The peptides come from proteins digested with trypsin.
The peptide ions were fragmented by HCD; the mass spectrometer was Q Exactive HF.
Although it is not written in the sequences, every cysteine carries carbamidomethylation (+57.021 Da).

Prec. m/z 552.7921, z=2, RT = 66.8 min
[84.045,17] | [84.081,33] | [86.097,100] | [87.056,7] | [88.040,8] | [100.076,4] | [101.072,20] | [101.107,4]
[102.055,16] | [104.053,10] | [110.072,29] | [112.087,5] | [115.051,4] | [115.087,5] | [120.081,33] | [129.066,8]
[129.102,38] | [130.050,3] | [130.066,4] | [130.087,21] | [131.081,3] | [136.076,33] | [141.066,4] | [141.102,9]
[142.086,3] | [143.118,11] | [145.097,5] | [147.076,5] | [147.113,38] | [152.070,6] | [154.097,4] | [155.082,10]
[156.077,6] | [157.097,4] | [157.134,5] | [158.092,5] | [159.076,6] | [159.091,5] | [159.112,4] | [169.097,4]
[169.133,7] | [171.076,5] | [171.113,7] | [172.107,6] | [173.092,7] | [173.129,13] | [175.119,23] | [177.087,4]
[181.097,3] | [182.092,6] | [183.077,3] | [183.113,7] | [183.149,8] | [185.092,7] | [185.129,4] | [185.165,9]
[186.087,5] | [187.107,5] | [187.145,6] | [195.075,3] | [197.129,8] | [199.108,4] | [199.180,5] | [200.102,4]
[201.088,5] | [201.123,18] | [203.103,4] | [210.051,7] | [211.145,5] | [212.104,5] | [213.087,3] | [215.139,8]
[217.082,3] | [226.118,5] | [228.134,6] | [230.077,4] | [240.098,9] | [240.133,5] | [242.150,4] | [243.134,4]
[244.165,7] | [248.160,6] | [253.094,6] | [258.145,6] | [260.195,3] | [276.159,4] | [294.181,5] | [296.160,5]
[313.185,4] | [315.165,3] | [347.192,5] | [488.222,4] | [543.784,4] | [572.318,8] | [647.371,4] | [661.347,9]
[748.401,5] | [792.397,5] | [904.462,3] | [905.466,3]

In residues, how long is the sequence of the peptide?
The peptide has 10 residues.

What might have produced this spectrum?
QALMSNLAEK [very high]

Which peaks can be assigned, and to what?
immonium L/I 86.097, y1 147.113, y1-H2O 129.102, immonium K-NH3 84.081, y1-NH3 130.087, a1 101.072, immonium E-H2O 84.045, immonium E 102.055, immonium M 104.053, y6 661.347, immonium N 87.056, y2-H2O 258.145, a2 172.107, b2-H2O 182.092, y3 347.192, y7 792.397, b3-NH3 296.160, precursor-H2O(2+) 543.784, b3 313.185, immonium K 101.107, y2 276.159, b2 200.102, y8 905.466, b2-NH3 183.077, internal SNL 315.165

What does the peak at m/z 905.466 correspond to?
m/z 905.466 is y8: the last 8 residues (LMSNLAEK), charge 1+.

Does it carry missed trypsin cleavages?
None were missed.